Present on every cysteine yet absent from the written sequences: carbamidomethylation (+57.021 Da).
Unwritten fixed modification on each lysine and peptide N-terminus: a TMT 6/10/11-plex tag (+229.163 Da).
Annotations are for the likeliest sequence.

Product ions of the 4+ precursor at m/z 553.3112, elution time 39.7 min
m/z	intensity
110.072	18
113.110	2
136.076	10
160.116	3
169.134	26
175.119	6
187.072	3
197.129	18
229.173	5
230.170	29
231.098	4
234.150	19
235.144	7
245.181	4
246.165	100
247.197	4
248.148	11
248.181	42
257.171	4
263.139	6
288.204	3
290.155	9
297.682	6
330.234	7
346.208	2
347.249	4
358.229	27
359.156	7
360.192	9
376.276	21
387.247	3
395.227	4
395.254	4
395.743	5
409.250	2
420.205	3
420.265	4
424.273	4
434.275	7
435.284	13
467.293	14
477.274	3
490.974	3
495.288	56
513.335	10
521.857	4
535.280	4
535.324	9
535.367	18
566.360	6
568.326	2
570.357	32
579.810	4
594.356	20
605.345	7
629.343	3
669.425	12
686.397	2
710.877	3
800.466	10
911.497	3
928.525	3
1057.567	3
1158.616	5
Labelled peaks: 376.276: y1, 513.335: y2, 257.171: y2(2+), 570.357: y3, 669.425: y4, 800.466: y5, 928.525: y6, 1057.567: y7, 1158.616: y8, 579.810: y8(2+), 629.343: y9(2+), 710.877: y10(2+), 358.229: b1, 495.288: b2, 248.148: b2(2+), 594.356: b3, 297.682: b3(2+), 346.208: b4(2+), 395.743: b5(2+), 477.274: b6(2+), 911.497: y6-17, 568.326: b8-18(2+), 330.234: a1, 467.293: a2, 566.360: a3, 169.134: internal VP-28, 197.129: internal VP, 231.098: internal TE, 235.144: internal VY-28, 263.139: internal VY, 359.156: internal TEQ, 360.192: internal PVY, 110.072: imm(H), 136.076: imm(Y), 230.170: whole tag
Candidates:
1. QHVPVYVTEQMVGHK (99%)
Modifications: only the fixed ones | Elemental formula: C94[13C]8H162N24[15N]2O26S | Calculated monoisotopic mass: 2209.2083 Da | Error: +3.3 ppm | Bonds covered: 14 of 14 | Taxon: Synechococcus elongatus | Measured neutral mass: 2209.216 Da | Residues whose order the peaks leave open: none

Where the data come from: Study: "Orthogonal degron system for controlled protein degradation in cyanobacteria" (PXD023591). Taxon: Synechococcus elongatus PCC 7942 = FACHB-805. Sample conditions: strain: PCC 7942; method: TMT labelling, nanoLC-MS/MS Q Exactive HF-X, HCD DDA; mixed conditions: uninduced, 2 h induced, 4 h induced degron system (3 replicates each). Digest: trypsin.